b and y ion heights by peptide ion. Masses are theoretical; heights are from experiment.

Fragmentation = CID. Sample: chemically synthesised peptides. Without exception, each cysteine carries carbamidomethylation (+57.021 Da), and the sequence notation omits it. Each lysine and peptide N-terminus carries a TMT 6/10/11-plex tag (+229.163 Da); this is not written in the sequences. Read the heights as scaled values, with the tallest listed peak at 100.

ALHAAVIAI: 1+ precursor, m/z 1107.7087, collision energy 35
414.291 4 b2
551.350 11 b3
622.387 20 b4
693.424 37 b5
694.425 5 y7
792.493 80 b6
807.509 2 y8
905.577 100 b7
976.614 73 b8

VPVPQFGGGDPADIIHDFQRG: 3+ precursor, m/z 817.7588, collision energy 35
329.239 11 b1
360.199 2 y3
380.180 9 y6^2+
426.291 2 b2
436.722 3 y7^2+
493.264 6 y8^2+
507.267 17 y4
525.360 35 b3
550.778 5 y9^2+
586.296 1 y10^2+
622.413 22 b4
634.823 100 y11^2+
692.336 2 y12^2+
720.847 3 y13^2+
749.358 5 y14^2+
750.471 17 b5
759.353 43 y6
777.868 6 y15^2+
851.403 6 y16^2+
872.437 24 y7
897.540 8 b6
915.491 8 b16^2+
954.561 4 b7
963.958 22 y18^2+
973.004 12 b17^2+
985.521 10 y8
1011.582 3 b8
1013.492 1 y19^2+
1046.539 3 b18^2+
1062.019 29 y20^2+
1068.604 3 b9
1100.548 8 y9
1110.568 3 b19^2+
1171.585 3 y10
1183.631 56 b10
1268.638 18 y11
1351.721 1 b12
1383.665 1 y12
1466.748 5 b13
1497.708 1 y14
1554.729 3 y15
1579.832 2 b14
1692.916 3 b15
1701.798 1 y16

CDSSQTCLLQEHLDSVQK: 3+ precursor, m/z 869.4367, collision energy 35
376.276 26 y1
390.201 2 b1
504.334 23 y2
505.228 25 b2
528.306 18 y7^2+
592.260 7 b3
603.403 16 y3
656.857 9 y9^2+
679.292 7 b4
690.435 49 y4
713.399 11 y10^2+
769.941 5 y11^2+
805.462 100 y5
807.350 25 b5
844.882 60 b12^2+
849.956 11 y12^2+
900.480 14 y13^2+
901.424 37 b13^2+
908.398 11 b6
918.546 44 y6
958.938 39 b14^2+
964.509 7 y14^2+
1002.454 9 b15^2+
1008.025 5 y15^2+
1051.541 28 y16^2+
1055.605 30 y7
1068.429 16 b7
1109.055 9 y17^2+
1116.017 28 b17^2+
1181.513 21 b8
1184.647 18 y8
1294.597 26 b9
1312.706 7 y9
1422.656 9 b10
1425.790 4 y10
1551.698 18 b11

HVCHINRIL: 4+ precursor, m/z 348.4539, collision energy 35
132.102 6 y1
184.118 35 b1^2+
233.652 1 b2^2+
245.186 2 y2
255.134 20 b4^3+
258.169 4 y4^2+
292.829 2 b5^3+
309.173 30 y7^3+
313.668 7 b3^2+
314.711 55 y5^2+
330.843 17 b6^3+
342.196 9 y8^3+
367.229 36 b1
382.197 65 b4^2+
383.240 100 y6^2+
401.287 18 y3
420.571 4 b8^3+
438.739 3 b5^2+
463.255 47 y7^2+
466.298 12 b2
495.761 3 b6^2+
512.790 43 y8^2+
515.330 76 y4
573.811 3 b7^2+
626.328 28 b3
628.414 15 y5
630.353 1 b8^2+
765.473 2 y6

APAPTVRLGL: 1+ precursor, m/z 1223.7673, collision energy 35
398.260 7 b2
458.309 7 y4
469.297 51 b3
557.377 18 y5
566.350 2 b4
658.425 2 y6
667.398 35 b5
755.477 40 y7
766.466 48 b6
826.515 5 y8
922.567 76 b7
923.567 100 y9
1035.651 19 b8
1092.673 50 b9

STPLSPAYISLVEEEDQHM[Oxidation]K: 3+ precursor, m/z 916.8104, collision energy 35
330.689 14 y3^2+
376.276 43 y1
418.250 29 b2
515.303 14 b3
523.311 57 y2
581.274 29 y7^2+
628.387 43 b4
660.370 43 y3
715.419 100 b5
788.429 29 y4
795.388 14 y11^2+
851.930 14 y12^2+
883.509 86 b7
903.456 29 y5
1017.506 29 y15^2+
1032.498 29 y6
1046.572 43 b8
1061.022 14 y16^2+
1113.560 43 b18^2+
1159.656 43 b9
1161.541 43 y7
1166.091 43 y18^2+
1246.688 14 b10
1290.583 43 y8
1359.772 14 b11
1389.652 14 y9
1458.841 14 b12

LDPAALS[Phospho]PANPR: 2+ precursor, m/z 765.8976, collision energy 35
272.172 20 y2
343.254 9 b1
386.215 11 y3
417.697 1 y7^2+
457.252 6 y4
458.281 100 b2
537.261 3 y10^2+
554.305 86 y5
555.334 19 b3
594.774 3 y11^2+
626.371 6 b4
697.408 9 b5
721.303 12 y6
810.492 6 b6
834.387 4 y7
905.424 3 y8
976.461 19 y9
977.491 2 b7
1073.514 55 y10
1074.543 23 b8
1145.581 5 b9
1188.541 5 y11
1259.623 28 b10
1356.676 4 b11

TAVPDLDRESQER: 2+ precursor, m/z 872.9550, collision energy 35
304.162 2 y2
331.218 9 b1
402.255 25 b2
432.220 1 y3
460.215 1 y7^2+
501.323 49 b3
516.757 11 y8^2+
519.252 24 y4
549.311 1 b8^2+
574.271 1 y9^2+
613.833 5 b9^2+
622.797 6 y10^2+
648.295 20 y5
657.349 5 b10^2+
672.331 11 y11^2+
707.850 9 y12^2+
713.403 100 b5
721.378 8 b11^2+
785.899 33 b12^2+
804.396 75 y6
826.487 9 b6
919.423 2 y7
941.514 71 b7
1032.507 54 y8
1097.615 6 b8
1147.534 3 y9
1226.658 33 b9
1244.587 16 y10
1313.690 2 b10
1343.655 1 y11
1414.692 2 y12
1441.748 2 b11
1570.791 37 b12

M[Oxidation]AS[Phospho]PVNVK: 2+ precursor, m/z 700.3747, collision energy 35
376.276 12 y1
377.206 6 b1
448.243 4 b2
475.344 8 y2
476.757 1 y6^2+
512.276 2 y7^2+
589.387 9 y3
615.241 3 b3
688.456 1 y4
785.508 100 y5
811.362 4 b5
925.405 7 b6
952.507 1 y6
1023.544 4 y7
1024.474 6 b7

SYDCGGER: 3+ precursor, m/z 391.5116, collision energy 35
175.119 14 y1
289.621 40 y5^2+
304.162 4 y2
317.202 2 b1
347.135 100 y6^2+
361.183 23 y3
418.204 93 y4
480.266 84 b2
578.235 19 y5
595.292 20 b3
693.262 18 y6